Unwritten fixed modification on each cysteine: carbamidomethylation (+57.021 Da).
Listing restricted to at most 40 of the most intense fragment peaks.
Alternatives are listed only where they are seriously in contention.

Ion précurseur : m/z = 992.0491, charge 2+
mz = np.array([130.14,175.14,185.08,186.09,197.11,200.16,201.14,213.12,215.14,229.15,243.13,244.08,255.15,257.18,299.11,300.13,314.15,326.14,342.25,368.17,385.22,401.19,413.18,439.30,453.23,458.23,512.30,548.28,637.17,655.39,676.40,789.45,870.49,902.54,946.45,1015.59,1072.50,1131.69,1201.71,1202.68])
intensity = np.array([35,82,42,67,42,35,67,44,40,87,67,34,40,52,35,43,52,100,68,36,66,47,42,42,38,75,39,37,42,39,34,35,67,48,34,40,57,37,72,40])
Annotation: 175.14 is y1 | 186.09 is b3 | 229.15 is a4 | 257.18 is b4 | 342.25 is a5 | 385.22 is y3 | 439.30 is b6-H2O | 548.28 is y4 | 655.39 is a8 | 676.40 is y5 | 789.45 is y6 | 902.54 is y7 | 1015.59 is y8 | 1201.71 is y10 | 1202.68 is y10 iso1
Ranking:
1. AGGALSPEVADLLLQYPLR (99%)
Chemical formula: C90H147N23O27
Theoretical neutral mass: 1982.0837 Da
Precursor error: -0.0 ppm
Share of listed intensity explained: 40%
Bond coverage: 10 of 18
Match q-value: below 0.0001
Protein match: Alpha-1,4-glucan:maltose-1-phosphate maltosyltransferase (glgE, Q9RP48)
Protein's organism: Mycolicibacterium smegmatis

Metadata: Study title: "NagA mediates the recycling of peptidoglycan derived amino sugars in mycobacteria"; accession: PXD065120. The sample under study is from Mycolicibacterium smegmatis. Recorded for this sample: material: whole cells; medium: Middlebrook 7H9; time: mid-exponential phase (OD600 0.8); genotype: nagA deletion mutant. Enzyme: trypsin. Instrument used: Orbitrap Fusion. Fragment masses are of low resolution, good to about 0.5 m/z.